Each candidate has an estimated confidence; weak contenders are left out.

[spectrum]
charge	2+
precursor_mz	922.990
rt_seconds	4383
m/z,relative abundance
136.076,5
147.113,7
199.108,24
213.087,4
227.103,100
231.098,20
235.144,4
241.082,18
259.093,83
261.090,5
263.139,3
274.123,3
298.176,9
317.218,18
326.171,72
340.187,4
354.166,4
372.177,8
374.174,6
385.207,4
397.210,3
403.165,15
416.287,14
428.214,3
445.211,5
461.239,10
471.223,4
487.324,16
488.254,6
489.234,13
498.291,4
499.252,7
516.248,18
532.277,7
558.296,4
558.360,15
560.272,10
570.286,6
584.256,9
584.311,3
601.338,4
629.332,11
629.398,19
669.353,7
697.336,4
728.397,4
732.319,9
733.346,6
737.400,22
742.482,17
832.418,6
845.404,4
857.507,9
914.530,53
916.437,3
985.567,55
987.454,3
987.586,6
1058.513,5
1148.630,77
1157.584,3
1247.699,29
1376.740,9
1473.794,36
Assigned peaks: y1 (147.113), y3 (317.218), y4 (416.287), y5 (487.324), y6 (558.360), y7 (629.398), y8 (742.482), y9 (857.507), y10 (914.530), y11 (985.567), y12 (1148.630), y13 (1247.699), y14 (1376.740), y15 (1473.794), y15++ (737.400), b2 (259.093), b3 (372.177), b6 (697.336), y15-H2O++ (728.397), b2-H2O (241.082), b3-H2O (354.166), a2 (231.098), int PE-CO (199.108), int PE (227.103), int VY-CO (235.144), int VY (263.139), int PEV (326.171), int EIP (340.187), int PEVY (489.234), int PEVYA (560.272), immonium Y (136.076)
Assignment: EEIPEVYAGDIAAAVGLK (confidence 0.99)
Chemical formula: C83H133N19O28; Share of listed intensity explained: 79%; Bonds covered: 15 of 17; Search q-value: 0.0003; Order taken from the database: G16-L17

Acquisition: Enzyme used for proteolysis: trypsin. The mass spectrometer used was Orbitrap Exploris 480, with HCD as the fragmentation method.